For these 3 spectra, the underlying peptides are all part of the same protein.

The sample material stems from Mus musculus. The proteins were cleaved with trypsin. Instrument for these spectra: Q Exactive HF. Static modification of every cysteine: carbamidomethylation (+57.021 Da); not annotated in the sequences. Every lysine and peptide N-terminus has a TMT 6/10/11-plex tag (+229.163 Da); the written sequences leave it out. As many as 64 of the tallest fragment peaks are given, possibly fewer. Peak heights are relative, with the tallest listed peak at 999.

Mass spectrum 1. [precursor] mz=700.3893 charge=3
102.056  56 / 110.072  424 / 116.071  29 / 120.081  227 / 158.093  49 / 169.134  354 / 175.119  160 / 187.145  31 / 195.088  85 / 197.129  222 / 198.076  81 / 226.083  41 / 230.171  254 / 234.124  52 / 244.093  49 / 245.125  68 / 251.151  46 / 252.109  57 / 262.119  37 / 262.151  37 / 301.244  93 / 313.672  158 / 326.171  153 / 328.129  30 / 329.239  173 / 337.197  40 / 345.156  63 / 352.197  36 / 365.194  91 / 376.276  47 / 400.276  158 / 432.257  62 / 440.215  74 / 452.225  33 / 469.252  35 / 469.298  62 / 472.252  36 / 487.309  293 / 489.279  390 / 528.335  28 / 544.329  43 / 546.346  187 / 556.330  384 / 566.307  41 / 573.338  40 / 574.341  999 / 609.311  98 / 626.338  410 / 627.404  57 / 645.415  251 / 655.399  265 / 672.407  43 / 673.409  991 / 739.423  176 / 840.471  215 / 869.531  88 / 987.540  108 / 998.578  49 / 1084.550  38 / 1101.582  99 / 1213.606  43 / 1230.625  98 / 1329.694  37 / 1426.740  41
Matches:
1. VASSVPVENFTIHGGLSR, probability 0.99
Interpreted peaks: y(1) = 175.119, y(2) = 262.151, y(4) = 432.257, y(5) = 489.279, y(6) = 626.338, y(6)++ = 313.672, y(7) = 739.423, y(8) = 840.471, y(9) = 987.540, y(10) = 1101.582, y(11) = 1230.625, y(12) = 1329.694, y(13) = 1426.740, b(1) = 329.239, b(2) = 400.276, b(3) = 487.309, b(4) = 574.341, b(5) = 673.409, b(7) = 869.531, b(8) = 998.578, y(1)-NH3 = 158.093, y(2)-NH3 = 245.125, y(5)-NH3 = 472.252, y(6)-NH3 = 609.311, y(10)-NH3 = 1084.550, y(11)-NH3 = 1213.606, b(3)-H2O = 469.298, b(4)-H2O = 556.330, b(5)-H2O = 655.399, a(1) = 301.244, a(4) = 546.346, a(5) = 645.415, internal-VP-CO = 169.134, internal-HG = 195.088, internal-VP = 197.129, internal-EN-H2O = 226.083, internal-NF-CO = 234.124, internal-EN = 244.093, internal-IH = 251.151, internal-HGG = 252.109, internal-NF = 262.119, internal-PVE = 326.171, internal-TIH = 352.197, internal-IHGG = 365.194, internal-PVEN = 440.215, E immonium = 102.056, H immonium = 110.072, F immonium = 120.081, tag ion = 230.171

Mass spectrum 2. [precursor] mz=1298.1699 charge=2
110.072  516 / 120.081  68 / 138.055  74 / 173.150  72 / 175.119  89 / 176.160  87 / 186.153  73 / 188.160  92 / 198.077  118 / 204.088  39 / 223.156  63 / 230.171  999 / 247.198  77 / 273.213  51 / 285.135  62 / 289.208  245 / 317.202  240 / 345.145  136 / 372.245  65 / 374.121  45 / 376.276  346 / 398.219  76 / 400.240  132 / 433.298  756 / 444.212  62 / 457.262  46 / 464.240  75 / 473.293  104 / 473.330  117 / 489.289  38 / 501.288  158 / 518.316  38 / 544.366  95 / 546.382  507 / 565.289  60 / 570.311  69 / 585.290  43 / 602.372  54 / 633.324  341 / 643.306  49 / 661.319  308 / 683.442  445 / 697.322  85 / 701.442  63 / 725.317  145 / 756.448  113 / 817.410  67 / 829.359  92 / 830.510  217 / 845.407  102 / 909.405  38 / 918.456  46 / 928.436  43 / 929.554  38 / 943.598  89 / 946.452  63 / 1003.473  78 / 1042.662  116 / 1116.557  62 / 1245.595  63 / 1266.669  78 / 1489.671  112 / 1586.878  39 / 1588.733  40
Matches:
1. SM(ox)TCPSTGLEEDVLFHIGK, probability 0.99
Interpreted peaks: y(1) = 376.276, y(2) = 433.298, y(3) = 546.382, y(4) = 683.442, y(5) = 830.510, y(6) = 943.598, y(7) = 1042.662, b(1) = 317.202, b(2) = 464.240, b(3) = 565.289, b(4) = 725.317, b(6) = 909.405, b(2)-CH4SO = 400.240, b(3)-CH4SO = 501.288, b(4)-CH4SO = 661.319, b(6)-CH4SO = 845.407, b(7)-CH4SO = 946.452, b(8)-CH4SO = 1003.473, b(9)-CH4SO = 1116.557, b(10)-CH4SO = 1245.595, b(12)-CH4SO = 1489.671, b(13)-CH4SO = 1588.733, a(1) = 289.208, a(4) = 697.322, internal-FH = 285.135, internal-EED = 374.121, internal-LFH = 398.219, internal-PSTGLE = 585.290, H immonium = 110.072, F immonium = 120.081, tag ion = 230.171

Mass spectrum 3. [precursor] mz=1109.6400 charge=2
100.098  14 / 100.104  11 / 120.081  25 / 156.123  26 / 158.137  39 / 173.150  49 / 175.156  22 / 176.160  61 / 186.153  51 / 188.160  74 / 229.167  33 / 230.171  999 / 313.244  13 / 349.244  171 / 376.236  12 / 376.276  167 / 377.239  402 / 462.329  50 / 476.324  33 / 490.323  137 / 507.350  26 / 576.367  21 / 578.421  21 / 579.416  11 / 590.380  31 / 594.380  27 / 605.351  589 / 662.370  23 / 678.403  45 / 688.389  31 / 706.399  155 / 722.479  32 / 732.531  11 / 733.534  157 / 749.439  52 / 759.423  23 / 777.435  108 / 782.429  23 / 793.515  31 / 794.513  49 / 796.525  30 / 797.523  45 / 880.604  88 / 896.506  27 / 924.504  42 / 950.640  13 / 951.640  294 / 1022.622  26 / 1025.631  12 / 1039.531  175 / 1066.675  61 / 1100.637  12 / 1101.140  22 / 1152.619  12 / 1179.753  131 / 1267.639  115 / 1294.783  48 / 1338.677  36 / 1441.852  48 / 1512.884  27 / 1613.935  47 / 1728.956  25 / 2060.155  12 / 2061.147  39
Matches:
1. FLDTAFDLDAFKK, probability 0.99
Interpreted peaks: y(1) = 376.276, y(2) = 733.534, y(3) = 880.604, y(4) = 951.640, y(5) = 1066.675, y(6) = 1179.753, y(6)++ = 590.380, y(7) = 1294.783, y(8) = 1441.852, y(9) = 1512.884, y(10) = 1613.935, y(11) = 1728.956, b(1) = 377.239, b(2) = 490.323, b(3) = 605.351, b(4) = 706.399, b(5) = 777.435, b(6) = 924.504, b(7) = 1039.531, b(8) = 1152.619, b(9) = 1267.639, b(10) = 1338.677, b(4)-H2O = 688.389, b(5)-H2O = 759.423, a(1) = 349.244, a(2) = 462.329, a(4) = 678.403, a(5) = 749.439, a(6) = 896.506, precursor-H2O++ = 1100.637, F immonium = 120.081, tag ion = 230.171, precursor-H2O++ isotope = 1101.140

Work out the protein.
2-oxoglutarate dehydrogenase complex component E1 (Ogdh, Q60597).

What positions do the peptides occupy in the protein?
SMTCPSTGLEEDVLFHIGK (601-619), VASSVPVENFTIHGGLSR (620-637), FLDTAFDLDAFKK (1009-1021).

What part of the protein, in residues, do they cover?
5%, that is 50 of 1023 residues.